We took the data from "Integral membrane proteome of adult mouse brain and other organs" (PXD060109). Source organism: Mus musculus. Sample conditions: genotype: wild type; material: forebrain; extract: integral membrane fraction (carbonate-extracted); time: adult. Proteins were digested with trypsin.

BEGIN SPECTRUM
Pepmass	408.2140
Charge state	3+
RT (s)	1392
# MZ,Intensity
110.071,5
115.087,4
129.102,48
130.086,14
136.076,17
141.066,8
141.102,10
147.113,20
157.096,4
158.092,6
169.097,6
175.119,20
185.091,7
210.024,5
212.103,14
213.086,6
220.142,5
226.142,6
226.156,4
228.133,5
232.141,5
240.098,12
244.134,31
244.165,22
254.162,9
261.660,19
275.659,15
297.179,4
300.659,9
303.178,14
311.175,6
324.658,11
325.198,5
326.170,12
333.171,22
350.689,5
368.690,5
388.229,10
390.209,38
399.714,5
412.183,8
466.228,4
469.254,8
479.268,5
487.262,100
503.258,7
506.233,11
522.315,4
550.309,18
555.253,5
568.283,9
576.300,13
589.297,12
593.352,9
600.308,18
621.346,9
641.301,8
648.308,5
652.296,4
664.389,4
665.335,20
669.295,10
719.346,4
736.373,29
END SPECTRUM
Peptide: APRPQADPSAGR 0.99
Mods: none; Chemical formula: C50H83N19O17; Precursor mass error: -1.0 ppm; Cleavages seen: 10 of 11; Species: Mus musculus; Observed mass: 1221.620 Da
Peaks accounted for:
y5	487.262
y4	390.209
y5^2+	244.134
b7	736.373
internal PRPQAD	665.335
y1	175.119
b5	550.309
b5^2+	275.659
y3	303.178
y11^2+	576.300
a2	141.102
a6	593.352
internal PR	254.162
b6	621.346
y5-H2O	469.254
internal PQAD	412.183
internal PS	185.091
internal DP	213.086
b2	169.097
b6^2+	311.175
y1-NH3	158.092
b3	325.198
b7^2+	368.690
y2	232.141
internal PRPQ	479.268
b7-NH3	719.346
internal PS-CO	157.096
a5	522.315